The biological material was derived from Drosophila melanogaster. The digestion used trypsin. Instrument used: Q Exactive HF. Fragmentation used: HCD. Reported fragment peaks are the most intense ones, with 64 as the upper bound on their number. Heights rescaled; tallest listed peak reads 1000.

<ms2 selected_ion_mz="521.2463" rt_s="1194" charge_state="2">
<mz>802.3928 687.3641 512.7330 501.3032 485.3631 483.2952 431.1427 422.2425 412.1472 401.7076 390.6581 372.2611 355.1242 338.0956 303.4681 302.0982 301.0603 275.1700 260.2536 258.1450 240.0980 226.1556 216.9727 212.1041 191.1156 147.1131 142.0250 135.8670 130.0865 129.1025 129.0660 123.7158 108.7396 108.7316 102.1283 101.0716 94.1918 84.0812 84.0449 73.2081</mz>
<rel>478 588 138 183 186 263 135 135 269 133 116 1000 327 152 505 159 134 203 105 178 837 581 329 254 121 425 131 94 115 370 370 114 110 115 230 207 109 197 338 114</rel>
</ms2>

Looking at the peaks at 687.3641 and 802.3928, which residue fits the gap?
Here the gap is 115.0287, a match for aspartate (D) with its residue mass of 115.0269.

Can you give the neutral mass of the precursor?
1040.478 Da [(m/z − 1.00728) × 2].

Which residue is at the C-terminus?
Lysine, K.

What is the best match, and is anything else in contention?
[-17.0265]-QQDGEEPKK
Probability: 0.99

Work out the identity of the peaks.
- 372.26: y3
- 240.10: b2
- 687.36: y6
- 226.16: PK internal
- 802.39: y7
- 147.11: y1
- 129.10: y1-H2O
- 84.04: a1
- 355.12: b3
- 412.15: b4
- 483.30: y4-H2O
- 212.10: a2
- 101.07: Imm-Q
- 84.08: Imm-K-NH3
- 501.30: y4
- 302.10: DGE internal
- 338.10: b3-NH3
- 512.73: parent-NH3²⁺
- 431.14: DGEE internal
- 130.09: y1-NH3

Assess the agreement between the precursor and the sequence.
From the calculated m/z, 521.2460, an error of +0.6 ppm follows.